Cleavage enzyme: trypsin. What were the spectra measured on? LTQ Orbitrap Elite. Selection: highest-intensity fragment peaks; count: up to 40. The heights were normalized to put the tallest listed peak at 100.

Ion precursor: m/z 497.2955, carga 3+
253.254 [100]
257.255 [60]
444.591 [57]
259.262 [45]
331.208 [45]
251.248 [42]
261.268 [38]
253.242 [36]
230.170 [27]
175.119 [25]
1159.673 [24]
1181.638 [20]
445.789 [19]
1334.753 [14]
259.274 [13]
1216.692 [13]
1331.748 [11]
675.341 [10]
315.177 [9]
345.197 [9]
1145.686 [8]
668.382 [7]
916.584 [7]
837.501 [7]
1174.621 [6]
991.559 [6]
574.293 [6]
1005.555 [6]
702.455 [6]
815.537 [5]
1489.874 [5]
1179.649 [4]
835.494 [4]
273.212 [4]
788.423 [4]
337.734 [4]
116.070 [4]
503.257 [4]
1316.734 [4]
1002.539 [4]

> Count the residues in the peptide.
Number of residues: 10.

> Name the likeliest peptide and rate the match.
[TMT6plex]-DK[TMT6plex]ITAGDGVR (99%)

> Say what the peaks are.
m/z 175.12: y1
m/z 331.21: y3
m/z 503.26: y5
m/z 574.29: y6
m/z 675.34: y7
m/z 788.42: y8
m/z 1145.69: y9
m/z 345.20: b1
m/z 702.46: b2
m/z 815.54: b3
m/z 916.58: b4
m/z 1159.67: b7
m/z 1216.69: b8
m/z 1489.87: precursor
m/z 230.17: tag ion

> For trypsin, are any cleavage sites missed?
Yes, 1: after K2.